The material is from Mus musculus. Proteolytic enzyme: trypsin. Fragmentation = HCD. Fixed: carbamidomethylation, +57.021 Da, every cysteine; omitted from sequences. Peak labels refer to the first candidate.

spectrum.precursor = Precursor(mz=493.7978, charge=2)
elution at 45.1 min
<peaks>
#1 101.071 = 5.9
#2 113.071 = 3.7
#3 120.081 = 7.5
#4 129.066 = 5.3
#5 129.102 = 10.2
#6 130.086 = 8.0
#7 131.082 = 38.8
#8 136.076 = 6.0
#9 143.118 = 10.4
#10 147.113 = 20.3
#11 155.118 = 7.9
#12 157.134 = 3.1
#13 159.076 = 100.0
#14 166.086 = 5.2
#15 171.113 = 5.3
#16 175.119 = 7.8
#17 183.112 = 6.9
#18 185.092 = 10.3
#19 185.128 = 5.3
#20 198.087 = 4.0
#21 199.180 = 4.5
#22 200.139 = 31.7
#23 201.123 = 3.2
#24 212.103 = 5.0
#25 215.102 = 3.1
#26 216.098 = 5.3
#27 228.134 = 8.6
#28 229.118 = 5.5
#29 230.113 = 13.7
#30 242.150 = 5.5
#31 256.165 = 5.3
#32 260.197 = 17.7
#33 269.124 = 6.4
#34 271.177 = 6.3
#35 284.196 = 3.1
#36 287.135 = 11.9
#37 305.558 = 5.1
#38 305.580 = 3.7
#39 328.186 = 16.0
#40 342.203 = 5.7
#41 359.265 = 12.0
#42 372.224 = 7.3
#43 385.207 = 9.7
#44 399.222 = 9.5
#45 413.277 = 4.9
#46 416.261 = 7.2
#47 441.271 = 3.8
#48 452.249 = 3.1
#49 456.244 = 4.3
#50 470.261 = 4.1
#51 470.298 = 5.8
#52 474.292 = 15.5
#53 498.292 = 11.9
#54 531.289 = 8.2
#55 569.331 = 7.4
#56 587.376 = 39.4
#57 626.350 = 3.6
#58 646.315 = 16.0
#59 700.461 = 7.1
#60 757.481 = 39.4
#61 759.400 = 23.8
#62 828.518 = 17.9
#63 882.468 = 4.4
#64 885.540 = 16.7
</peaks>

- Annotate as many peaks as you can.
  b2 (159.076), y5 (587.376), y7 (757.481), a2 (131.082), y1 (147.113), y8 (828.518), y2 (260.197), y9 (885.540), internal IDV (328.186), y4 (474.292), b3 (230.113), y3 (359.265), b4 (287.135), internal GI-CO (143.118), y1-H2O (129.102), internal GIID (399.222), y1-NH3 (130.086), y6 (700.461), b4-H2O (269.124), internal GA-CO (101.071), internal IID (342.203), internal AGI (242.150), internal ID (229.118), internal GI (171.113), internal GA (129.066), b3-H2O (212.103), internal IIDV (441.271), internal ID-CO (201.123), internal DV (215.102), internal GII (284.196)

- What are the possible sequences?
  1. TGAGIIDVIK, 99%

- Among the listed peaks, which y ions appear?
  y1, y2, y3, y4, y5, y6, y7, y8 and y9.

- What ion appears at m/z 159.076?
  The peak at m/z 159.076 comes from b2, that is, the first 2 residues (TG), charge 1+.